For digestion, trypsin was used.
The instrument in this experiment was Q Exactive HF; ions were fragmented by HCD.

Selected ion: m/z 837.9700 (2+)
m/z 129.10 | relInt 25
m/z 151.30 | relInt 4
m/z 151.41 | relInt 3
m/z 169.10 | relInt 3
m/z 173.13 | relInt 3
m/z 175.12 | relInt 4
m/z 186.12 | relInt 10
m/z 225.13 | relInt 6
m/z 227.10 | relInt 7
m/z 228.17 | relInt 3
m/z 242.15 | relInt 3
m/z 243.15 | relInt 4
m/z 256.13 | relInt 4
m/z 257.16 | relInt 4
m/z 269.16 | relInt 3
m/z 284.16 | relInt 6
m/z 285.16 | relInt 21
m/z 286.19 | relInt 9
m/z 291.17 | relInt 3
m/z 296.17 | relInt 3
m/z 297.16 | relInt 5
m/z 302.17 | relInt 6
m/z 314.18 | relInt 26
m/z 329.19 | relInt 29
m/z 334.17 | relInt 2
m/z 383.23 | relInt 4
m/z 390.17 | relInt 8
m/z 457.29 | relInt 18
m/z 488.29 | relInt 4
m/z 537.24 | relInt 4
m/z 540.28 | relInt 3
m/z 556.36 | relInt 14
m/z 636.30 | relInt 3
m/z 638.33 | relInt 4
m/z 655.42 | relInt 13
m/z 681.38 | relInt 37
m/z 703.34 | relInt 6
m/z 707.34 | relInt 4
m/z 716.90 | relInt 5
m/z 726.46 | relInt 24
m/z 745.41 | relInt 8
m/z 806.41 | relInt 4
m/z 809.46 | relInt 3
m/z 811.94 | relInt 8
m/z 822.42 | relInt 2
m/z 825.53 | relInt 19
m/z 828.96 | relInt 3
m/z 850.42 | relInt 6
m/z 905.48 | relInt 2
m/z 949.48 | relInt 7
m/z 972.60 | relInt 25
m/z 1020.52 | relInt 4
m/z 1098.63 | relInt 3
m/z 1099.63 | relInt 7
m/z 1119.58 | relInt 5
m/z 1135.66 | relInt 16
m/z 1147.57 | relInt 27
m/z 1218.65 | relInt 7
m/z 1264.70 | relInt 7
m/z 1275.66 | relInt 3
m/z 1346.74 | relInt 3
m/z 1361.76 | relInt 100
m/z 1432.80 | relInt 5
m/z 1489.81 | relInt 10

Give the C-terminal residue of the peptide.
Arginine, i.e. R.

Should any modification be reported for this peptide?
No, none to report.

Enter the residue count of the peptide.
16 amino acid residues.

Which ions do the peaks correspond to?
175.12 y1 +R, 329.19 y3 +PG, 457.29 y4 +K, 556.36 y5 +V, 655.42 y6 +V, 726.46 y7 +A, 825.53 y8 +V, 972.60 y9 +F, 1135.66 y10 +Y, 1264.70 y11 +E, 1361.76 y12 +P, 681.38 y12 2+, 1432.80 y13 +A, 716.90 y13 2+, 1489.81 y14 +G, 745.41 y14 2+, 809.46 y15 2+ +K, 186.12 b2 +GK, 243.15 b3 +G, 314.18 b4 +A, 540.28 b6 +PE, 703.34 b7 +Y, 949.48 b9 +FV, 1020.52 b10 +A, 1119.58 b11 +V, 1218.65 b12 +V, 1346.74 b13 +K, 169.10 b2-NH3, 225.13 b3-H2O, 296.17 b4-H2O, 297.16 b4-NH3, 286.19 a4, 828.96 precursor-H2O 2+, 227.10 internal PE, 228.17 internal VK, 257.16 internal KGA, 390.17 internal PEY, 537.24 internal PEYF, 636.30 internal PEYFV, 707.34 internal PEYFVA

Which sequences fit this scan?
GKGAPEYFVAVVKPGR (confident)

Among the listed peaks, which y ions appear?
y1, y3, y4, y5, y6, y7, y8, y9, y10, y11, y12, y13, y14 and y15.

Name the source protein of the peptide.
Large ribosomal subunit protein uL16 (rplP, A0ABY0UQY8, Maribacter dokdonensis), residues 87 to 102; the same sequence is also encoded elsewhere (other genes: 1).